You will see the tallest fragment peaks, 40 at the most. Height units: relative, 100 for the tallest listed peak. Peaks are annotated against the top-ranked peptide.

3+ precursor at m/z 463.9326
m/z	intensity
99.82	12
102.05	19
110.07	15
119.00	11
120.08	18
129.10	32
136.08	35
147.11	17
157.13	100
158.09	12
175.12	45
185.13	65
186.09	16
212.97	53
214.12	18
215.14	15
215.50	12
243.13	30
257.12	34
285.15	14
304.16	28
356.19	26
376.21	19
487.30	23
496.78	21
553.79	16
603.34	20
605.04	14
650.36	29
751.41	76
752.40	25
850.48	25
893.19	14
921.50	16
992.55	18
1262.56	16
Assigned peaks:
  136.08 Y immonium
  157.13 a2
  158.09 y1-NH3
  175.12 y1
  185.13 b2
  186.09 int(NA)
  214.12 int(VN)
  257.12 int(NAA)
  285.15 int(VNA)
  356.19 int(VNAA)
  376.21 y6++
  487.30 y4
  496.78 y9++
  553.79 y10++
  603.34 y11++
  650.36 y5
  751.41 y6
  850.48 y7
  921.50 y8
  992.55 y9
Leading candidate: ALVNAAVTYSKPR
Match probability: 99%
Mods: none; Formula: C62H104N18O18; Mass error: -1.2 ppm; Backbone bonds with an ion: 9 of 12; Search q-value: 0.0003; Observed mass: 1388.776 Da

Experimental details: Species sampled: Bos taurus. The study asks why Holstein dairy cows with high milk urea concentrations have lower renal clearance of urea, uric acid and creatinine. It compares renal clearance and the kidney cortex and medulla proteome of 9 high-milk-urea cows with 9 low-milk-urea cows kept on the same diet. Experimental condition: strain: German Holstein; material: kidney cortex and medulla; medium: total mixed ration, 15% crude protein. Digest: trypsin. MS/MS acquired on Q Exactive HF.